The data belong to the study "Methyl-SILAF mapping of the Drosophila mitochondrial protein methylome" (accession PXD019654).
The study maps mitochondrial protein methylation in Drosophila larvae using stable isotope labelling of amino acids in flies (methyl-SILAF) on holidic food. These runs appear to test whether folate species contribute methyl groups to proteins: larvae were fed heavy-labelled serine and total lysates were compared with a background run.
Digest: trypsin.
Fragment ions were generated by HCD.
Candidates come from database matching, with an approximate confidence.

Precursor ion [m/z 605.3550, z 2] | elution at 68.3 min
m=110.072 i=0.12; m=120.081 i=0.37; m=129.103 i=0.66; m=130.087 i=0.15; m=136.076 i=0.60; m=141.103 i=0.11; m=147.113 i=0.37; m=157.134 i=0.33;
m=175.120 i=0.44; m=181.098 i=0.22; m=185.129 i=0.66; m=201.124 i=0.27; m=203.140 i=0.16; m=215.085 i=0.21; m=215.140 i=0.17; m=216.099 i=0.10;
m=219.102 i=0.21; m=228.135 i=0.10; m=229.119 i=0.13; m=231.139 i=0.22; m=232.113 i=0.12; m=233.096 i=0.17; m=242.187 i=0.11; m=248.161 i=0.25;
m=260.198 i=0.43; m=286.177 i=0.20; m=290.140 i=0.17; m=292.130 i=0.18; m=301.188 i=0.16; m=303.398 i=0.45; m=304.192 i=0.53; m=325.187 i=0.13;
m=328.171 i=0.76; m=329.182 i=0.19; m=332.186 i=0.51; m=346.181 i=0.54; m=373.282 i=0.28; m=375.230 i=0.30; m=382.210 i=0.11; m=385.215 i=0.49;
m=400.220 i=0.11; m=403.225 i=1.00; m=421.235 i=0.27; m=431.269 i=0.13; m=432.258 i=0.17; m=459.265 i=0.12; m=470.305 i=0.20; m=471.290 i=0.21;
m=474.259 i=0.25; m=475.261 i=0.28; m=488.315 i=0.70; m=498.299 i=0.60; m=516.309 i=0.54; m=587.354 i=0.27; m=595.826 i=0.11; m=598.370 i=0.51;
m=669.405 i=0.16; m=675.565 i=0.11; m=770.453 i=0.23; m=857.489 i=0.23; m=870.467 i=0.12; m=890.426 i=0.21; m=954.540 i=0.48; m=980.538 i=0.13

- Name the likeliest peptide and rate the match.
  1. LAAPSTAPVVQR - 0.99

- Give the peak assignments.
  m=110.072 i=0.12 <unassigned>; m=120.081 i=0.37 <unassigned>; m=129.103 i=0.66 <unassigned>; m=130.087 i=0.15 <unassigned>; m=136.076 i=0.60 <unassigned>; m=141.103 i=0.11 <unassigned>; m=147.113 i=0.37 <unassigned>; m=157.134 i=0.33 <a2>;
m=175.120 i=0.44 <y1>; m=181.098 i=0.22 <unassigned>; m=185.129 i=0.66 <b2>; m=201.124 i=0.27 <unassigned>; m=203.140 i=0.16 <unassigned>; m=215.085 i=0.21 <unassigned>; m=215.140 i=0.17 <unassigned>; m=216.099 i=0.10 <unassigned>;
m=219.102 i=0.21 <unassigned>; m=228.135 i=0.10 <unassigned>; m=229.119 i=0.13 <unassigned>; m=231.139 i=0.22 <unassigned>; m=232.113 i=0.12 <unassigned>; m=233.096 i=0.17 <unassigned>; m=242.187 i=0.11 <unassigned>; m=248.161 i=0.25 <unassigned>;
m=260.198 i=0.43 <unassigned>; m=286.177 i=0.20 <unassigned>; m=290.140 i=0.17 <unassigned>; m=292.130 i=0.18 <unassigned>; m=301.188 i=0.16 <unassigned>; m=303.398 i=0.45 <unassigned>; m=304.192 i=0.53 <unassigned>; m=325.187 i=0.13 <unassigned>;
m=328.171 i=0.76 <unassigned>; m=329.182 i=0.19 <unassigned>; m=332.186 i=0.51 <unassigned>; m=346.181 i=0.54 <unassigned>; m=373.282 i=0.28 <unassigned>; m=375.230 i=0.30 <unassigned>; m=382.210 i=0.11 <unassigned>; m=385.215 i=0.49 <unassigned>;
m=400.220 i=0.11 <unassigned>; m=403.225 i=1.00 <unassigned>; m=421.235 i=0.27 <unassigned>; m=431.269 i=0.13 <unassigned>; m=432.258 i=0.17 <unassigned>; m=459.265 i=0.12 <unassigned>; m=470.305 i=0.20 <unassigned>; m=471.290 i=0.21 <unassigned>;
m=474.259 i=0.25 <unassigned>; m=475.261 i=0.28 <unassigned>; m=488.315 i=0.70 <unassigned>; m=498.299 i=0.60 <unassigned>; m=516.309 i=0.54 <unassigned>; m=587.354 i=0.27 <unassigned>; m=595.826 i=0.11 <unassigned>; m=598.370 i=0.51 <y5>;
m=669.405 i=0.16 <y6>; m=675.565 i=0.11 <unassigned>; m=770.453 i=0.23 <y7>; m=857.489 i=0.23 <y8>; m=870.467 i=0.12 <unassigned>; m=890.426 i=0.21 <unassigned>; m=954.540 i=0.48 <y9>; m=980.538 i=0.13 <unassigned>

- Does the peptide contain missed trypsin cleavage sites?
  None were missed.

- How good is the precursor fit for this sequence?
  The calculated m/z equals 605.3511; accordingly, the error equals +6.4 ppm.